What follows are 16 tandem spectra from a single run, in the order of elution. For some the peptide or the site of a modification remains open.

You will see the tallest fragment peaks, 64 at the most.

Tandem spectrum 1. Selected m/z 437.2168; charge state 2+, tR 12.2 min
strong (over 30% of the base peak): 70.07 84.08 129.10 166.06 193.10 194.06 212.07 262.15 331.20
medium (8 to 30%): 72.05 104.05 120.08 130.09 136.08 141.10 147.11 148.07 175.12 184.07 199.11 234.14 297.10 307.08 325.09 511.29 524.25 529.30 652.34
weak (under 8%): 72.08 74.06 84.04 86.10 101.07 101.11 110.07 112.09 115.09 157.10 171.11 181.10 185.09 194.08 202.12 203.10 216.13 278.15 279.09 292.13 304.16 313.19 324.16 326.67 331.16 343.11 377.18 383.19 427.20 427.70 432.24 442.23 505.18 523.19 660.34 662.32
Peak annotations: nothing assigned
Rank 1: no confident match

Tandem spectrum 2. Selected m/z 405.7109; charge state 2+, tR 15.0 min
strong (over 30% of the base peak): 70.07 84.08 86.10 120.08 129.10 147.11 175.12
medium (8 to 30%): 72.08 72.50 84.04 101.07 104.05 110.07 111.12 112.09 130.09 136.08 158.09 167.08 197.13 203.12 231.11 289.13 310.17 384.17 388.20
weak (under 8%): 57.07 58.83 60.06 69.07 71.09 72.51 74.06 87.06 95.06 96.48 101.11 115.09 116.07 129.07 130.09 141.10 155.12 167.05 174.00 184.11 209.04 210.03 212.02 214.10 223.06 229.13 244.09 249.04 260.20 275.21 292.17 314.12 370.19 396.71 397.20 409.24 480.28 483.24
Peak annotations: 72.08 imm(V) | 84.04 imm(Q-NH3) | 84.08 imm(K-NH3) | 101.07 a1 | 101.11 imm(K) | 104.05 imm(M) | 129.10 y1-H2O | 130.09 y1-NH3 | 136.08 imm(Y) | 147.11 y1 | 292.17 y2-H2O | 310.17 y2 | 314.12 b3-NH3 | 384.17 b4-H2O | 396.71 p-H2O^2 | 397.20 p-NH3^2 | 409.24 y3 | 480.28 y4 | 483.24 b5-H2O
Rank 1: QMAAVYK - moderate

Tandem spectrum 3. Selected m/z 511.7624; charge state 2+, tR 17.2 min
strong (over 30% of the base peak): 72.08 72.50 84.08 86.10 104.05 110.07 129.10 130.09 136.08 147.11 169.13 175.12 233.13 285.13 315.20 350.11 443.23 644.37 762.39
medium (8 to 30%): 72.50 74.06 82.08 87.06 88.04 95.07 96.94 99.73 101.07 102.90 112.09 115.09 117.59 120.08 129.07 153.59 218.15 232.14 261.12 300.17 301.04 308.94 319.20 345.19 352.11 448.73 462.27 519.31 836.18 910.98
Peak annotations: 72.08 imm(V) | 74.06 imm(T) | 84.08 imm(K-NH3) | 86.10 imm(L/I) | 104.05 imm(M) | 129.10 y1-H2O | 130.09 y1-NH3 | 147.11 y1 | 218.15 y2 | 233.13 a2 | 261.12 b2 | 319.20 y3 | 519.31 y5 | 762.39 y8
Rank 1: M[+15.9949]LGGETVTAK - very high
Calculated mass: 1021.5114 Da; Explained intensity: 41%; Protein: DNA repair protein RecN (recN, A0A0K2GA97)

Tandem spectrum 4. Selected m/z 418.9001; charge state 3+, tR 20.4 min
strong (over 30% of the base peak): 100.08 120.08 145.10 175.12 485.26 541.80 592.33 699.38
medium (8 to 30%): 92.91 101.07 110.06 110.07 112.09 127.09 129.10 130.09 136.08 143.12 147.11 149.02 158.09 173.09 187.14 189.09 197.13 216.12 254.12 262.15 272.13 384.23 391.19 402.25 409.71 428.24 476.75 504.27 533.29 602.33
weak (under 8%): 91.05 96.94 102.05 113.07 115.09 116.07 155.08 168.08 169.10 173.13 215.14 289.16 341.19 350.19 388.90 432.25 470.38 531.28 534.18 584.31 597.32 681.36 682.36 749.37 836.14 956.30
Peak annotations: 102.05 imm(E) | 112.09 imm(R-NH3) | 145.10 a2 | 155.08 b2-H2O | 158.09 y1-NH3 | 169.10 internal PA | 173.09 b2 | 175.12 y1 | 187.14 internal TL-CO | 197.13 internal TL-H2O | 215.14 internal TL | 272.13 y2-NH3 | 289.16 y2 | 341.19 y6-H2O^2 | 350.19 y6^2 | 384.23 y3-H2O | 402.25 y3 | 428.24 y7^2 | 476.75 y8-NH3^2 | 485.26 y8^2 | 531.28 y4 | 533.29 y9-NH3^2 | 541.80 y9^2 | 584.31 y5-H2O | 592.33 y10^2 | 602.33 y5 | 681.36 y6-H2O | 682.36 y6-NH3 | 699.38 y6
Rank 1: ATLNRPAEINR - very high
Calculated mass: 1253.6840 Da; Explained intensity: 58%; Protein: CRISPR-associated protein Cas5/DevS (devS, A0A0K2GAG9)

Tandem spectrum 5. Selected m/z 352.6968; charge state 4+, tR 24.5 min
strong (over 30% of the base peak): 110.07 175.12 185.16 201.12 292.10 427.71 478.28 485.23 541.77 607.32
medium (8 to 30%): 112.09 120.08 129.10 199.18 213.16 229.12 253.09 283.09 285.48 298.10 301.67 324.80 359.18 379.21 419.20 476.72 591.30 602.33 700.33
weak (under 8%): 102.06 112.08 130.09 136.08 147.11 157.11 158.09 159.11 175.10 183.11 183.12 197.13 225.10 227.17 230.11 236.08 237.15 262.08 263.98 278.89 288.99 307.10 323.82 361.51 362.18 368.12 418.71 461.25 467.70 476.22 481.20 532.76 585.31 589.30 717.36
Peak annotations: 102.06 imm(E) | 110.07 imm(H) | 112.09 imm(R-NH3) | 157.11 y1-H2O | 158.09 y1-NH3 | 175.12 y1 | 185.16 internal LV-CO | 199.18 a2 | 201.12 internal ID-CO | 213.16 internal LV | 225.10 internal DH-CO | 227.17 b2 | 229.12 internal ID | 237.15 y4^2 | 253.09 internal DH | 285.48 y7^3 | 301.67 y5^2 | 323.82 y8^3 | 359.18 y6^2 | 361.51 y9^3 | 368.12 internal DHD | 418.71 y7-H2O^2 | 419.20 y7-NH3^2 | 427.71 y7^2 | 476.22 y8-H2O^2 | 476.72 y8-NH3^2 | 481.20 internal IDHD | 485.23 y8^2 | 532.76 y9-H2O^2 | 541.77 y9^2 | 585.31 y5-NH3 | 591.30 y10^2 | 602.33 y5 | 700.33 y6-NH3 | 717.36 y6
Rank 1: ILVIDHDEAARR - very high
Calculated mass: 1406.7630 Da; Explained intensity: 68%; Protein: Response regulatory domain-containing protein (NITMOv2_4041, A0A0K2GHK2)

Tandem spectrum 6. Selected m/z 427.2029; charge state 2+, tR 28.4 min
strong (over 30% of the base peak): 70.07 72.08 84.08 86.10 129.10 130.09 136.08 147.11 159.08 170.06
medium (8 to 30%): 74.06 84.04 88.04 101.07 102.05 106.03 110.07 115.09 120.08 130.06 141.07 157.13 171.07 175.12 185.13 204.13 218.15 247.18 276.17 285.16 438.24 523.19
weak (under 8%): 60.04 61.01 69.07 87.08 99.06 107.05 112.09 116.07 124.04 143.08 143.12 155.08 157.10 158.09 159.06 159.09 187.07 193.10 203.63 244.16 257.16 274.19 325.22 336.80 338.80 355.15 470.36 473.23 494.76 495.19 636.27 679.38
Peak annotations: nothing assigned
Rank 1: none found

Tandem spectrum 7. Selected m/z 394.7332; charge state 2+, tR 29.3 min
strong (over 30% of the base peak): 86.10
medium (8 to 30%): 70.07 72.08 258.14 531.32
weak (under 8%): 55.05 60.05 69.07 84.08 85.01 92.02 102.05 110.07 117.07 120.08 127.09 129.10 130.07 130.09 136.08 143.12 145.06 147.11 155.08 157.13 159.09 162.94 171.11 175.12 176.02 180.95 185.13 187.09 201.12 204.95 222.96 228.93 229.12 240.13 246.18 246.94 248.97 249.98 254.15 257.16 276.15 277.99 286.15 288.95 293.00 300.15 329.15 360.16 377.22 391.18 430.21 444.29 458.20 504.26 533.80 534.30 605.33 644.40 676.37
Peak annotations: 60.05 a1 | 72.08 imm(V) | 86.10 imm(L/I) | 117.07 a2 | 143.12 internal GI-CO | 145.06 b2 | 171.11 internal GI | 175.12 y1 | 201.12 internal IS | 240.13 b3-H2O | 257.16 y2-NH3 | 258.14 b3 | 444.29 y4 | 531.32 y5 | 644.40 y6
Rank 1: SGISGLVR - high
Calculated mass: 787.4552 Da; Explained intensity: 59%; Protein: Ribonuclease PH (rph, A0A0K2GCU8)

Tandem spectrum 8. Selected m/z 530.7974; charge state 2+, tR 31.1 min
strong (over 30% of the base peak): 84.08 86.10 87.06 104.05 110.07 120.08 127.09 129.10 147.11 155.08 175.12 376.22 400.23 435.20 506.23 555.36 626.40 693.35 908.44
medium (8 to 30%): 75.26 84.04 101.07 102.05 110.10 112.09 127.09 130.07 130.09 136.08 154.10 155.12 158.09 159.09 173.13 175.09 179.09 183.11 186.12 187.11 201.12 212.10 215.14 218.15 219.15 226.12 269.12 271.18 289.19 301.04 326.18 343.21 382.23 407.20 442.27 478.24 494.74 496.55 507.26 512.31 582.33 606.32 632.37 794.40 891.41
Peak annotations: 84.04 a1 | 86.10 imm(L/I) | 101.07 imm(Q) | 110.07 imm(H) | 112.09 imm(R-NH3) | 158.09 y1-NH3 | 175.12 y1 | 183.11 a2 | 326.18 y3-NH3 | 343.21 y3 | 382.23 y7^2 | 407.20 a4 | 435.20 b4 | 442.27 y4 | 478.24 a5 | 506.23 b5 | 555.36 y5 | 626.40 y6
Rank 1: [-17.0265]-QVSHAIVPAR - very high
Calculated mass: 1059.5825 Da; Explained intensity: 34%; Protein: Glucose-6-phosphate isomerase (NITMOv2_0275, A0A0K2G769)

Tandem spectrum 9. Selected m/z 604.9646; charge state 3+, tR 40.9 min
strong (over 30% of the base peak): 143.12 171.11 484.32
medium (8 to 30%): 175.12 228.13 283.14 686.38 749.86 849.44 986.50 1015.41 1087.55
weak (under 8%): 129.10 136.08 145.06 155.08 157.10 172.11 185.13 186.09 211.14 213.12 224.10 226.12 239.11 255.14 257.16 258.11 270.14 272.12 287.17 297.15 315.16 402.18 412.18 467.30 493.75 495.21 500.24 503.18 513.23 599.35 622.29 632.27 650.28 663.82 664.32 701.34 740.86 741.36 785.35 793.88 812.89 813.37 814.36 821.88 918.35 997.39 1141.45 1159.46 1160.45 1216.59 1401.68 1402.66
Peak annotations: 129.10 internal VG-CO | 136.08 imm(Y) | 143.12 a2 | 145.06 internal GS | 155.08 internal PG | 157.10 internal VG | 171.11 b2 | 175.12 y1 | 186.09 internal GQ | 211.14 internal PL | 228.13 b3 | 239.11 internal TH | 257.16 y2-NH3 | 258.11 internal QE | 283.14 internal PGQ | 287.17 a4 | 297.15 b4-H2O | 315.16 b4 | 402.18 internal THY | 412.18 internal PGQE | 467.30 y4-NH3 | 484.32 y4 | 493.75 y8^2 | 513.23 internal PGQET | 599.35 y5 | 650.28 internal PGQETH | 663.82 y11-H2O^2 | 664.32 y11-NH3^2 | 686.38 y6 | 701.34 y12^2 | 740.86 y13-H2O^2 | 741.36 y13-NH3^2 | 749.86 y13^2 | 812.89 y15-H2O^2 | 821.88 y15^2 | 849.44 y7 | 986.50 y8 | 1087.55 y9 | 1216.59 y10 | 1401.68 y12
Rank 1: AVGSPGQETHYSDPLVR - very high
Calculated mass: 1811.8802 Da; Explained intensity: 85%; Protein: Methyltransferase FkbM domain-containing protein (NITMOv2_3503, A0A0K2GG09)

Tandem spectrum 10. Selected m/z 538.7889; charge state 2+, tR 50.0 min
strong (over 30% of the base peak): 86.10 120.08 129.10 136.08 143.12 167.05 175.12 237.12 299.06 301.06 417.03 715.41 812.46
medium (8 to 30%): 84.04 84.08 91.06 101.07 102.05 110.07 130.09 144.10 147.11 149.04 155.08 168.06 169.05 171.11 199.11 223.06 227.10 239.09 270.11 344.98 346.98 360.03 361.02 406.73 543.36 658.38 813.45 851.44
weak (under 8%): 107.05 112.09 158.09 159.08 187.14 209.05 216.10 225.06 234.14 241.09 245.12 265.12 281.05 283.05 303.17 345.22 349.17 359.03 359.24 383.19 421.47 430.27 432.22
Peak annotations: 86.10 imm(L/I) | 112.09 imm(R-NH3) | 136.08 imm(Y) | 158.09 y1-NH3 | 175.12 y1 | 237.12 a2 | 265.12 b2 | 270.11 internal PGD | 359.24 y3 | 383.19 internal PGDL | 406.73 y8^2 | 430.27 y4 | 543.36 y5 | 658.38 y6 | 715.41 y7 | 812.46 y8
Rank 1: TYPGDLAAIR - very high
Calculated mass: 1075.5662 Da; Explained intensity: 34%; Protein: Putative Extracellular ligand-binding receptor (NITMOv2_3703, A0A0K2GGK7)

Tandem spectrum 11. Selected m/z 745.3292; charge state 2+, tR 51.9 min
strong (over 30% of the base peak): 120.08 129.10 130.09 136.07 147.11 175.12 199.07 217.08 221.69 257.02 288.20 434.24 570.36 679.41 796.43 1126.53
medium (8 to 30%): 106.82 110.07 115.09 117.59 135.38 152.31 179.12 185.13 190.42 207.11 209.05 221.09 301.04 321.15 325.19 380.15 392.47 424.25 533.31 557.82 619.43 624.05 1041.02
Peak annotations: 120.08 imm(F) | 136.07 imm(Y) | 175.12 y1 | 199.07 b2-H2O | 217.08 b2 | 288.20 y2 | 796.43 y6 | 1126.53 y10
Rank 1: TDM[+15.9949]GGSEPTYFLR - high
Calculated mass: 1488.6555 Da; Explained intensity: 31%; Protein: gamma-glutamyl-gamma-aminobutyrate hydrolase (NITMOv2_0185, A0A0K2G6R9)

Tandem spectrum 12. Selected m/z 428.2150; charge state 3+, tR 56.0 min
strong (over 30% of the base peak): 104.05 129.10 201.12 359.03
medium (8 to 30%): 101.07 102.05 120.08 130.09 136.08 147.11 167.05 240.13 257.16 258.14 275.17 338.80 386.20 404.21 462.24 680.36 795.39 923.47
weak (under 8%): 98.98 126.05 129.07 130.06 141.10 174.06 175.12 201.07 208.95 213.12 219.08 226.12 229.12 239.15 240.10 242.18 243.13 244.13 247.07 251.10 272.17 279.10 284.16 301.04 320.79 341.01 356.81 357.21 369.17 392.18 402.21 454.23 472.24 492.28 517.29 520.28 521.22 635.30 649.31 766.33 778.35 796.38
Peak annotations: 101.07 imm(Q) | 102.05 imm(E) | 104.05 imm(M) | 129.10 y1-H2O | 130.09 y1-NH3 | 136.08 imm(Y) | 147.11 y1 | 201.12 internal DI-CO | 219.08 a2 | 229.12 internal DI | 242.18 internal IK | 243.13 internal LE | 244.13 internal KD | 247.07 b2 | 251.10 internal DY-CO | 257.16 y2-H2O | 258.14 y2-NH3 | 275.17 y2 | 279.10 internal DY | 357.21 internal DIK | 386.20 y3-H2O | 392.18 internal DYL | 404.21 y3 | 462.24 y7^2 | 472.24 internal DIKD | 517.29 y4 | 520.28 internal IKDY | 521.22 internal DYLE | 680.36 y5 | 766.33 b6 | 778.35 y6-NH3 | 795.39 y6 | 923.47 y7
Rank 1: MDIKDYLEQK - very high
Calculated mass: 1281.6275 Da; Explained intensity: 74%; Protein: Geranylgeranyl pyrophosphate synthase, chloroplastic (GGPS, A0A0K2G8U0)

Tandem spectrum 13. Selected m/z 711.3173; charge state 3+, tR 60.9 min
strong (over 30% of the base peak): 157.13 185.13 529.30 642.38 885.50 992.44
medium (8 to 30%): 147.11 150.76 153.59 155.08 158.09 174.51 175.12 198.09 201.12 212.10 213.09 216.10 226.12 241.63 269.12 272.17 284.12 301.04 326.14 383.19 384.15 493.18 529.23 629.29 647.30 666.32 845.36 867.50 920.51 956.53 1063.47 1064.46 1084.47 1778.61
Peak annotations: 158.09 y1-NH3 | 175.12 y1 | 226.12 y3^2 | 326.14 b5-H2O | 666.32 y6 | 845.36 y17^2 | 992.44 y10 | 1063.47 y11 | 1064.46 y11 iso1
Rank 1: GGGTAVPGNDGWAGGPDGTGFER - high
Calculated mass: 2130.9355 Da; Explained intensity: 23%; Protein: Phosphodiesterase/alkaline phosphatase D (NITMOv2_0926, A0A0K2G8U6)

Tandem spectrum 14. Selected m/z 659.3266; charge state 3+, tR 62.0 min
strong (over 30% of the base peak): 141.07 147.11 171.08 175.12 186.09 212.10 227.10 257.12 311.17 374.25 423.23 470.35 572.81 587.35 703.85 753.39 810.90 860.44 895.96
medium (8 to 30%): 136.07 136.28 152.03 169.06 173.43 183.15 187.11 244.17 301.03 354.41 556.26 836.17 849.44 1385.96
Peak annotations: 169.06 b2-NH3 | 175.12 y1 | 186.09 b2 | 257.12 b3 | 374.25 y3 | 423.23 y7^2 | 572.81 y10^2 | 703.85 y12^2 | 753.39 y13^2 | 810.90 y14^2 | 860.44 y15^2 | 895.96 y16^2
Rank 1: ANAVDVFDLADRAEDAKR - high
Calculated mass: 1974.9759 Da; Explained intensity: 55%; Protein: Radical SAM core domain-containing protein (NITMOv2_1729, A0A0K2GBA0)

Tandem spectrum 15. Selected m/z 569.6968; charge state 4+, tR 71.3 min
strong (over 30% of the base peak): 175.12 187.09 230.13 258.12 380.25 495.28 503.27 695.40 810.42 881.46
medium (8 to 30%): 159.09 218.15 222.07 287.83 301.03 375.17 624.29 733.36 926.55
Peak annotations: nothing assigned
Rank 1: unidentified

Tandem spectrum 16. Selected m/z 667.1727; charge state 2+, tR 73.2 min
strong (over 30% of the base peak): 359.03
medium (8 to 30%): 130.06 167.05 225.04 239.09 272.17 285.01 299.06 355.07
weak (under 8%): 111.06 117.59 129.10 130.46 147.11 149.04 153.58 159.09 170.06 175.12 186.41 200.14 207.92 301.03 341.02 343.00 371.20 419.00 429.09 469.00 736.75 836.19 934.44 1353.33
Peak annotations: nothing assigned
Rank 1: no reliable match

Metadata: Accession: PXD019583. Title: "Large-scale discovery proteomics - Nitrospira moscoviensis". The sample originates from Nitrospira moscoviensis. Experimental condition: run type: fraction series; strain: M-1; genome: NZ_CP011801.1; material: cells; medium: NOB mineral salts medium with nitrite; setting: membrane bioreactor, steady state; extract: soluble protein fraction, high pH reversed-phase fractionated; fraction: high pH fraction 3. Protein digestion was performed with trypsin. Source instrument: Q Exactive.